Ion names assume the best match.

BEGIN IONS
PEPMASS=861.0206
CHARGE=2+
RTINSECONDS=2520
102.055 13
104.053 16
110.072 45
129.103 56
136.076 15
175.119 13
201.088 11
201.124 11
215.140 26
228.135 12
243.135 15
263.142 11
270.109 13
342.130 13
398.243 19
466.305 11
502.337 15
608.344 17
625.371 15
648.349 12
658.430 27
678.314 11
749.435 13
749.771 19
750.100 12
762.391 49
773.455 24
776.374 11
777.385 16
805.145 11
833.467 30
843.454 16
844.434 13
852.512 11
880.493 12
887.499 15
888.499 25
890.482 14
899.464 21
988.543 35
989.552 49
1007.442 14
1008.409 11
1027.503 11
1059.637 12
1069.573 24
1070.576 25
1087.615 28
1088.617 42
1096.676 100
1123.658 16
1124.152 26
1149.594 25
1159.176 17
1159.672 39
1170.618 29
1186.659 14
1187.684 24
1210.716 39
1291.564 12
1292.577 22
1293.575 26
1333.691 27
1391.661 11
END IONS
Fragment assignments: y_10 at 1096.676; y_11 +N at 1210.716; b_4 at 398.243; b_6 +LN at 625.371; y_1-H2O at 129.103; b_6-NH3 at 608.344; b_9-H2O at 890.482; precursor-NH3++ at 852.512; imm(E) at 102.055
Candidate sequences:
* LGLNLNPGEIIQALKK (30%)
* LGLNLNPGEIIQAIKK (30%)
Observed mass: 1720.027 Da

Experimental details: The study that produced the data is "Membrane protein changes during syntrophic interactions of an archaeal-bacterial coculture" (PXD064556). The study covers Nitratidesulfovibrio vulgaris str. Hildenborough and Methanococcus maripaludis S2. Sample details: treatment: monoculture; material: whole cells; medium: CCMA medium, anaerobic, 37 °C; time: stationary phase. Cleaved with trypsin. The mass spectrometer used was Orbitrap Exploris 480, with HCD as the fragmentation method.